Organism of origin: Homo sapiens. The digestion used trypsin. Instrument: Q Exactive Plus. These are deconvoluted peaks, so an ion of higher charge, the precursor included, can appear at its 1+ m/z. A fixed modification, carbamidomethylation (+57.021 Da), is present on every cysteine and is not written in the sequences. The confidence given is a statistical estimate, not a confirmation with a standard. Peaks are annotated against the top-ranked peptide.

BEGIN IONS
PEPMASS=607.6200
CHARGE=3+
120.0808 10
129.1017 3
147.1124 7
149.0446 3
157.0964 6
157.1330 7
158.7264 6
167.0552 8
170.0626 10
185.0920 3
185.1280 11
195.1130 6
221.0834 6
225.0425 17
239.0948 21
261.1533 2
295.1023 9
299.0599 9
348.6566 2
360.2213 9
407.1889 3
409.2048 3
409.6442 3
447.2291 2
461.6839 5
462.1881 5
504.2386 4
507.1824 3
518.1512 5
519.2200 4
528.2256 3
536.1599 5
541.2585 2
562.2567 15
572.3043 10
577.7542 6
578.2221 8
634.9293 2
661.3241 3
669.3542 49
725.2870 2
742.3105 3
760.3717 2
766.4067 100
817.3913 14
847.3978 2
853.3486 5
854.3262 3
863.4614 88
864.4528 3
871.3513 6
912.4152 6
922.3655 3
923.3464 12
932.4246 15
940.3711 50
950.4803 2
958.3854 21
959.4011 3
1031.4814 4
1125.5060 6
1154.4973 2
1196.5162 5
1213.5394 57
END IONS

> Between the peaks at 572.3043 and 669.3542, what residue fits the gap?
The step is 97.0499; proline (P) has residue mass 97.0528 and matches it.

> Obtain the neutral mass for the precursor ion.
The neutral mass is 1819.838 Da, from (m/z − 1.00728) × 3.

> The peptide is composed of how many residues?
Length: 17 residues.

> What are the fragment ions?
147.1124 = y1 | 261.1533 = y3 | 360.2213 = y4 | 572.3043 = y6 | 669.3542 = y7 | 766.4067 = y8 | 863.4614 = y9 | 950.4803 = y10 | 742.3105 = b6 | 871.3513 = b7 | 958.3854 = b8 | 528.2256 = b9^2+ | 129.1017 = y1-H2O | 507.1824 = b4-NH3 | 578.2221 = b5-NH3 | 725.2870 = b6-NH3 | 853.3486 = b7-H2O | 854.3262 = b7-NH3 | 940.3711 = b8-H2O | 519.2200 = b9-H2O^2+ | 157.0964 = internal-VG | 185.0920 = internal-SP | 195.1130 = internal-PP | 407.1889 = internal-PPPD | 409.2048 = internal-PPDV | 120.0808 = F immonium

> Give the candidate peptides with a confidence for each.
QEEHAFESPPPPDVGGK (99%)

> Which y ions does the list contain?
y1, y3, y4, y6, y7, y8, y9 and y10.